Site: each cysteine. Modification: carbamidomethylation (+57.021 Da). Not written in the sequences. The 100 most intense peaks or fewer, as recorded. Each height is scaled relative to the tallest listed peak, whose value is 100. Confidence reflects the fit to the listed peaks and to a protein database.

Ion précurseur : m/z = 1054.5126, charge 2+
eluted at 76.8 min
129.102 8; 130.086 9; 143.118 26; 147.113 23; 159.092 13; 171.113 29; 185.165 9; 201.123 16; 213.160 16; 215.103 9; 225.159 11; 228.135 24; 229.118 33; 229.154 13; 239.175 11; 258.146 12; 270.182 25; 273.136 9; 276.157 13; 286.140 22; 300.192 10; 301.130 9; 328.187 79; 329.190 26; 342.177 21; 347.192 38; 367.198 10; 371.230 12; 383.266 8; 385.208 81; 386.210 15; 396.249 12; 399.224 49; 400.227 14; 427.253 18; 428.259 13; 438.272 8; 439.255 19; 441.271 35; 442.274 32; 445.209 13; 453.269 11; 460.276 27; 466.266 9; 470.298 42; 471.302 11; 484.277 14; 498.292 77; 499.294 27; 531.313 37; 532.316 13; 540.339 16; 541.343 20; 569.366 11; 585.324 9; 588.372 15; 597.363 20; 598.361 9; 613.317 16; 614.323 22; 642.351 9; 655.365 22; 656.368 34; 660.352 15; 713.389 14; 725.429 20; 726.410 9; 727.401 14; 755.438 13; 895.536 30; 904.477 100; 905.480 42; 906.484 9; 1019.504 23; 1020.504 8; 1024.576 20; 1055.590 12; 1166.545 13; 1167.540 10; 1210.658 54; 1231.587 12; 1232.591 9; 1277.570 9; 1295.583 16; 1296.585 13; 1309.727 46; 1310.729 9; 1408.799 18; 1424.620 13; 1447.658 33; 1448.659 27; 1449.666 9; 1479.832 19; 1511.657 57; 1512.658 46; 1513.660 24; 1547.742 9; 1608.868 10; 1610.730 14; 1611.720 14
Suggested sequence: GLVDLVSEEM[+15.9949]DPFEALAEK
ID confidence: confident
PTMs: oxidation on M10
Calculated mass: 2107.0031 Da
Intensity explained: 59%
Backbone bonds with an ion: 16 of 18
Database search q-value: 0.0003
Protein match: 2-hydroxyacyl-CoA dehydratase (GQ588_12615, A0A857DJ96)
Protein positions: 275-293
Taxon: Dehalobacter restrictus
Order taken from the database: G1-L2, P12-F13
Fragment matches: y1 = 147.113; y2 = 276.157; y3 = 347.192; y4 = 460.276; y5 = 531.313; y6 = 660.352; y8 = 904.477; y9 = 1019.504; y10 = 1166.545; y11 = 1295.583; y12 = 1424.620; y13 = 1511.657; y14 = 1610.730; b2 = 171.113; b3 = 270.182; b4 = 385.208; b5 = 498.292; b6 = 597.363; y1-H2O = 129.102; y1-NH3 = 130.086; y2-H2O = 258.146; y6-H2O = 642.351; y11-CH4SO = 1231.587; y11-H2O = 1277.570; y13-CH4SO = 1447.658; b4-H2O = 367.198; a2 = 143.118; a5 = 470.298; a6 = 569.366; int LVS = 300.192; int LVD = 328.187; int VDLV = 427.253; int LVDL = 441.271; int PFEA = 445.209; int LVD isotope = 329.190; b4 isotope = 386.210; a5 isotope = 471.302; b5 isotope = 499.294; y5 isotope = 532.316; b6 isotope = 598.361; y8 isotope = 905.480; y8 2nd isotope = 906.484; y9 isotope = 1020.504; y10 isotope = 1167.540; y11-CH4SO isotope = 1232.591; y11 isotope = 1296.585; y13-CH4SO isotope = 1448.659; y13-CH4SO 2nd isotope = 1449.666; y13 isotope = 1512.658; y13 2nd isotope = 1513.660; y14 isotope = 1611.720

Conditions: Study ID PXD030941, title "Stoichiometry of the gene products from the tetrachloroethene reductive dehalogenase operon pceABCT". The sample material stems from Dehalobacter restrictus. Proteins were digested with trypsin. Acquisition details: instrument Orbitrap Exploris 480, fragmentation HCD.